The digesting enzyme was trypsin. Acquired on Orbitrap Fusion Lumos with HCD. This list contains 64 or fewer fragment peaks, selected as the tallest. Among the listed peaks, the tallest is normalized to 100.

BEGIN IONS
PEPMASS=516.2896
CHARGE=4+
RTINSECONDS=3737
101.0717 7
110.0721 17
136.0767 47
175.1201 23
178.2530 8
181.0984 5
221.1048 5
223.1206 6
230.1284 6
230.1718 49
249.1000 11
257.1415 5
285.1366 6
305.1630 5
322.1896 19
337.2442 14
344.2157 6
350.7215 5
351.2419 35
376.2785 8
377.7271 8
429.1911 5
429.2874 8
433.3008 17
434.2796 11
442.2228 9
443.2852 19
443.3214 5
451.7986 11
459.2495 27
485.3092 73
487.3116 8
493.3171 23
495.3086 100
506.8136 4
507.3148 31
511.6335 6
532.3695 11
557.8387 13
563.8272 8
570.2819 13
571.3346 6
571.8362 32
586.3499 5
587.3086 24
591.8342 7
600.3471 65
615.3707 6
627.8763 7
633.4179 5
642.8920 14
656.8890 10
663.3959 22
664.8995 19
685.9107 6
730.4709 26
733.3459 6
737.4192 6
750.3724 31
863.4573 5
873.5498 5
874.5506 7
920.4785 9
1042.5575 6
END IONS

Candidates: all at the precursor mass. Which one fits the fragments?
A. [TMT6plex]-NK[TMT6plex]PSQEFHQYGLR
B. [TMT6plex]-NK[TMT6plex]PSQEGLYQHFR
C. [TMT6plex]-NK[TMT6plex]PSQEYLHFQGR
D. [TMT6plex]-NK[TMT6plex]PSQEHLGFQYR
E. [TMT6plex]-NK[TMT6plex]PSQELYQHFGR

[TMT6plex]-NK[TMT6plex]PSQEGLYQHFR (B). b and y ions that find a matching peak: 7 for A, 15 for B, 7 for C, 7 for D and 7 for E.

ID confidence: high, 99%
What each peak is: 175.1201 -> y1; 322.1896 -> y2; 459.2495 -> y3; 230.1284 -> y3^2+; 587.3086 -> y4; 750.3724 -> y5; 863.4573 -> y6; 920.4785 -> y7; 344.2157 -> b1; 351.2419 -> b2^2+; 443.2852 -> b4^2+; 507.3148 -> b5^2+; 571.8362 -> b6^2+; 600.3471 -> b7^2+; 656.8890 -> b8^2+; 305.1630 -> y2-17; 442.2228 -> y3-17; 570.2819 -> y4-17; 733.3459 -> y5-17; 434.2796 -> b4-18^2+; 591.8342 -> b7-17^2+; 257.1415 -> HF-28 internal; 285.1366 -> HF internal; 429.1911 -> YQH internal; 101.0717 -> Imm-Q; 110.0721 -> Imm-H; 136.0767 -> Imm-Y; 230.1718 -> intact tag